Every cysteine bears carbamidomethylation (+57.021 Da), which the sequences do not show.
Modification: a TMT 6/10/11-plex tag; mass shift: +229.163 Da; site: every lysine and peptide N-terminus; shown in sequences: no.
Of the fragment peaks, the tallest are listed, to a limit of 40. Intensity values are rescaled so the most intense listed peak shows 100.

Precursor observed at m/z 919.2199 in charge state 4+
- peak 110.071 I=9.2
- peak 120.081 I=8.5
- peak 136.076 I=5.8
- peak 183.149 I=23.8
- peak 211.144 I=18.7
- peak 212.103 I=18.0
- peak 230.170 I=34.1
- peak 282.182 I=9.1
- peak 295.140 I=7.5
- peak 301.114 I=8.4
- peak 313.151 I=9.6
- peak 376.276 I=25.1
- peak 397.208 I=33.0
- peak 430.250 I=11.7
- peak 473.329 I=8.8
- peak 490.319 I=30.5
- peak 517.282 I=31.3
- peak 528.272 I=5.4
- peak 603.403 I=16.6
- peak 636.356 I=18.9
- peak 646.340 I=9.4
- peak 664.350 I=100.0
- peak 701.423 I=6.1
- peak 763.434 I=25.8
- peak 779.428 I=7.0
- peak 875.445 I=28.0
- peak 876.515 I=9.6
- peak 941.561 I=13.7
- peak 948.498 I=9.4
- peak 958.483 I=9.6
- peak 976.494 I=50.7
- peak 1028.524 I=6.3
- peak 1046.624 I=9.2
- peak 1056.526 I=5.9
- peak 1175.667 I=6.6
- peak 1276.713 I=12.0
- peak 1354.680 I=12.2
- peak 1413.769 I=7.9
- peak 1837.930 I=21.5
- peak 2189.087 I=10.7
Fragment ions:
376.276 y1 +K
490.319 y2 +N
603.403 y3 +L
763.434 y4 +C
876.515 y5 +I
1046.624 y7 +GL
1175.667 y8 +E
1276.713 y9 +T
1413.769 y10 +H
430.250 b2 +AE
517.282 b3 +S
664.350 b4 +F
875.445 b6 +PN
976.494 b7 +T
646.340 b4-H2O
958.483 b7-H2O
636.356 a4
948.498 a7
212.103 internal PN
295.140 internal PNT-H2O
301.114 internal GQD
313.151 internal PNT
110.071 imm H
120.081 imm F
230.170 cleaved tag
Candidate: AESFPNTP[+15.9949]LADLGQDVICSHTEGLICLNK
Reliability: 70%
Close rivals: none of these (30%)
Observed mass: 3672.850 Da

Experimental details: Source organism: Homo sapiens. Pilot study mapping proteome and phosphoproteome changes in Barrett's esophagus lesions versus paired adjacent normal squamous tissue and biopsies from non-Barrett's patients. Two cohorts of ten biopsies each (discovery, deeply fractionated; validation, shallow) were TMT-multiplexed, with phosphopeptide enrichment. Experimental condition: material: esophageal biopsy; multiplexed: Barrett's esophagus, paired adjacent normal and non-Barrett's control biopsies. The proteins were cleaved with trypsin. The mass spectrometer was Q Exactive HF-X. Peaks come from MaxQuant's processed lists, in which most multiply charged fragments are given as 1+.